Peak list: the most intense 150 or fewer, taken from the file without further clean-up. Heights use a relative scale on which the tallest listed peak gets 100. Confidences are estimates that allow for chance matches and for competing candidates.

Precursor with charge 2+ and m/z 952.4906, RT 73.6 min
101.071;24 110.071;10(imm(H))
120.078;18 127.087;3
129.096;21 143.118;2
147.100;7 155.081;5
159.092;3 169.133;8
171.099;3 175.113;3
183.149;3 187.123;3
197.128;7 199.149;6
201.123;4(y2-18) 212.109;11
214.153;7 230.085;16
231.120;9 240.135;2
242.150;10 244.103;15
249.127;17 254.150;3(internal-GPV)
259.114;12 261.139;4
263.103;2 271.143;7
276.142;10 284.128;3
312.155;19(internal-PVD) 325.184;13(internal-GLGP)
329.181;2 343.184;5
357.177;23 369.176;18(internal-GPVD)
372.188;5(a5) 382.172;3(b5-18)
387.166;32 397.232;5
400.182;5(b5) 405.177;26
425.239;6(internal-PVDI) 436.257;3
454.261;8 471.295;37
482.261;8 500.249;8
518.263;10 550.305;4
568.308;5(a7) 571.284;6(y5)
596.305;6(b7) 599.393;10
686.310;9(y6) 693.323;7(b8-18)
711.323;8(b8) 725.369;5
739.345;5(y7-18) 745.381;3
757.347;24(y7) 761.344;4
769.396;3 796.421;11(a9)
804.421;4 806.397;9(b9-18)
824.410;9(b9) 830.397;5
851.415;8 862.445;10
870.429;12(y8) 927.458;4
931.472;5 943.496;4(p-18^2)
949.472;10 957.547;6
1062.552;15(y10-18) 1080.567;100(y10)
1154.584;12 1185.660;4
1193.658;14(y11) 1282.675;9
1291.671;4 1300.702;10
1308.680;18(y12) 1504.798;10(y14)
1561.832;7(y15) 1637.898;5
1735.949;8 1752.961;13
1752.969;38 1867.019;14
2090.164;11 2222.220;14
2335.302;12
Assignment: DGGLGPVDIPLIADTNHSL, high
Modifications: none
Error: -1.1 ppm
Bond coverage: 9 of 18
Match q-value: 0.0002
Observed mass: 1902.967 Da

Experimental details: Digestion protease: trypsin.